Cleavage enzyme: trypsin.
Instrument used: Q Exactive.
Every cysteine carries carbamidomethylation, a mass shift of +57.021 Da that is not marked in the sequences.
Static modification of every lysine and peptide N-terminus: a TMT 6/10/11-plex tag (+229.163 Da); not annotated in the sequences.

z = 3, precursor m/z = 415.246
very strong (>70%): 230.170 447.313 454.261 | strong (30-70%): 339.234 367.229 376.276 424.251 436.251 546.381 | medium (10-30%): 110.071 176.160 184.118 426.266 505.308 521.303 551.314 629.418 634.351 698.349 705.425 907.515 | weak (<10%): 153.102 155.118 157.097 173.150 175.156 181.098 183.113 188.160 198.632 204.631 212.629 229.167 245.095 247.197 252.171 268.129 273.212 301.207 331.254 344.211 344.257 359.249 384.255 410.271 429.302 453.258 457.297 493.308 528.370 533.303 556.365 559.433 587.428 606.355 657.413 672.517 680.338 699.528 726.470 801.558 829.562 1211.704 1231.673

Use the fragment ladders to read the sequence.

The precursor ion (m/z 415.246, charge 3+) has a neutral mass of 1242.716 Da.

y ladder, read from the C-terminal end, beginning with water plus a proton (19.018):
y1 376.276: +357.258 = K(+229.16)
y2 447.313: +71.037 = A
y3 546.381: +99.068 = V
From: last y ion; to: whole peptide (MH+); difference: 697.34 = a gap that this step does not resolve

The b series goes from the N-terminus, and its starting value is a proton (1.007):
b1 367.229: +366.222 = H with the terminal +229.16
b2 454.261: +87.032 = S
b3 551.314: +97.053 = P
b4 698.349: +147.035 = M(+15.99)
MH+ - H2O - last b ion: 527.36 = a gap that this step does not resolve

The assignment is HSPM(ox)VAK, and calculation gives its mass as 1242.716 Da.

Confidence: 0.99
Peaks accounted for:
376.276	y1
447.313	y2
546.381	y3
367.229	b1
184.118	b1++
454.261	b2
551.314	b3
698.349	b4
359.249	y1-NH3
429.302	y2-H2O
528.370	y3-H2O
629.418	y4-CH4SO
726.470	y5-CH4SO
436.251	b2-H2O
533.303	b3-H2O
634.351	b4-CH4SO
680.338	b4-H2O
339.234	a1
426.266	a2
245.095	PM(ox) internal
110.071	imm. H
230.170	whole tag